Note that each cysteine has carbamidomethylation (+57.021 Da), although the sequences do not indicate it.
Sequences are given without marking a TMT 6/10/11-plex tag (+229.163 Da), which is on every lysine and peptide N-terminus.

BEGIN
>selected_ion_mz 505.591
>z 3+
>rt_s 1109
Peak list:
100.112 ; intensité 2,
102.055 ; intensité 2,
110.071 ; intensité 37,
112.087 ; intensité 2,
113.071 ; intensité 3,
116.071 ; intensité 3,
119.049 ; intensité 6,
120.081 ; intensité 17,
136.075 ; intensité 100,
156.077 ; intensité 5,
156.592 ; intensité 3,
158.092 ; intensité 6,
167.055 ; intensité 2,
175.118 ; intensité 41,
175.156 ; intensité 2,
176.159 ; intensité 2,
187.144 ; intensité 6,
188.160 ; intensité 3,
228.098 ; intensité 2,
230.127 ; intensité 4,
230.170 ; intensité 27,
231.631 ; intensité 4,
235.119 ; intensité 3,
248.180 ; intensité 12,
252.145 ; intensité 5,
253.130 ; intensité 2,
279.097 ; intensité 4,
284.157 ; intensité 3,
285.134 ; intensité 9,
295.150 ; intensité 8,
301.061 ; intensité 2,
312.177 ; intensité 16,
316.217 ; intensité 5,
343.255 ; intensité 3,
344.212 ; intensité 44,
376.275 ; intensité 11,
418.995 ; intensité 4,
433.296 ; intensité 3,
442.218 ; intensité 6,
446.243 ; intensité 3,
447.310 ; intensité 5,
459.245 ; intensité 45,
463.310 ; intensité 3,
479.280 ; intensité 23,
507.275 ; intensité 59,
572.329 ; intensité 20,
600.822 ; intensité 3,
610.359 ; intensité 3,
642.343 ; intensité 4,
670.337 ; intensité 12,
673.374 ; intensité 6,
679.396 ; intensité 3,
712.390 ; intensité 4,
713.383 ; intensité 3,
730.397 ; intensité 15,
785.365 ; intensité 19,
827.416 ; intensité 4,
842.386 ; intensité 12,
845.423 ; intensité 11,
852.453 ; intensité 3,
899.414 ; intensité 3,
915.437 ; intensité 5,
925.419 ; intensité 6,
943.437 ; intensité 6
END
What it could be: {"NYYDGTIFHR": 0.99}
Modified residues: only the fixed ones; Molecular formula: C67[13C]4H100N17[15N]O19; Theoretical neutral mass: 1513.7517 Da; Bonds covered: 9 of 9; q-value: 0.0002; Order taken from the database: none
Annotation: 110.071: H immonium, 112.087: R-NH3 immonium, 120.081: F immonium, 136.075: Y immonium, 156.592: y2++, 158.092: y1-NH3+, 175.118: y1+, 230.127: y3++, 230.170: cleaved tag, 279.097: int(YD), 285.134: int(FH), 295.150: y2-NH3+, 312.177: y2+, 316.217: a1+, 344.212: b1+, 442.218: y3-NH3+, 459.245: y3+, 479.280: a2+, 507.275: b2+, 572.329: y4+, 642.343: a3+, 670.337: b3+, 673.374: y5+, 712.390: y6-H2O+, 730.397: y6+, 785.365: b4+, 827.416: y7-H2O+, 842.386: b5+, 845.423: y7+, 915.437: a6+, 925.419: b6-H2O+, 943.437: b6+

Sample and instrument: Taxon: Gallus gallus. The sample: strain: specific-pathogen-free chicken; material: bursa of Fabricius; fraction: 5. Proteolysis: trypsin. Instrument = Q Exactive Plus; fragmentation = HCD.